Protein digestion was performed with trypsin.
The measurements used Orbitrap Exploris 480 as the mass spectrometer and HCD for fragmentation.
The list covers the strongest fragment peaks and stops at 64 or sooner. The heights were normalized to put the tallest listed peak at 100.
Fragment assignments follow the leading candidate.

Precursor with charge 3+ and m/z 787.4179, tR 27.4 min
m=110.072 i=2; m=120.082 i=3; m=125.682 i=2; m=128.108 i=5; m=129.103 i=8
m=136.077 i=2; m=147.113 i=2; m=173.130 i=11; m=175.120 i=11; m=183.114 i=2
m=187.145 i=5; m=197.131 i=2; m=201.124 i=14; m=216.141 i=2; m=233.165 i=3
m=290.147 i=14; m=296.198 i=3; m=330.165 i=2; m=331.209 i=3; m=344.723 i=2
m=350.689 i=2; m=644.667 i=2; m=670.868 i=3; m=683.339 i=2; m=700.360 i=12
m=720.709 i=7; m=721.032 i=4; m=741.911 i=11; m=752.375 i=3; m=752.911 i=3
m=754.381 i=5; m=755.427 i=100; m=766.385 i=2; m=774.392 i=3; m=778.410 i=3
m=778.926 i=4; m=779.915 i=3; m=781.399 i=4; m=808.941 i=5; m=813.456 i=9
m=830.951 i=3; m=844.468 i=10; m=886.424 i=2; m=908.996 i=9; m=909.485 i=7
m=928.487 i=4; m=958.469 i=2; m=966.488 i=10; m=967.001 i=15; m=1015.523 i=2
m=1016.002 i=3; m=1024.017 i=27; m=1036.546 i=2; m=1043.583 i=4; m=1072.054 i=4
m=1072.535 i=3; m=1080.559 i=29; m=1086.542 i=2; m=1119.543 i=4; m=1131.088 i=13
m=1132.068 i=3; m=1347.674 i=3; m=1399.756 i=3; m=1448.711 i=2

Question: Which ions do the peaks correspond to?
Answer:
175.120,y1 +R
290.147,y2 +D
700.360,y6
350.689,y6^2
813.456,y7 +L
928.487,y8 +D
670.868,y11^2 +RQK
808.941,y13^2 +LY
844.468,y14^2 +A
908.996,y15^2 +E
966.488,y16^2 +D
1024.017,y17^2 +D
1080.559,y18^2 +I
720.709,y18^3
1131.088,y19^2 +T
201.124,b2 +VT
774.392,b13^2
830.951,b14^2 +L
683.339,y6-17
1072.054,y18-17^2
183.114,b2-18
296.198,b3-18
173.130,a2
781.399,p-18^3
197.131,internal-PV
136.077,immonium Y

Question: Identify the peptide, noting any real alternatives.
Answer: VTIDDEALYRQKDLPVVDDR, probability 90%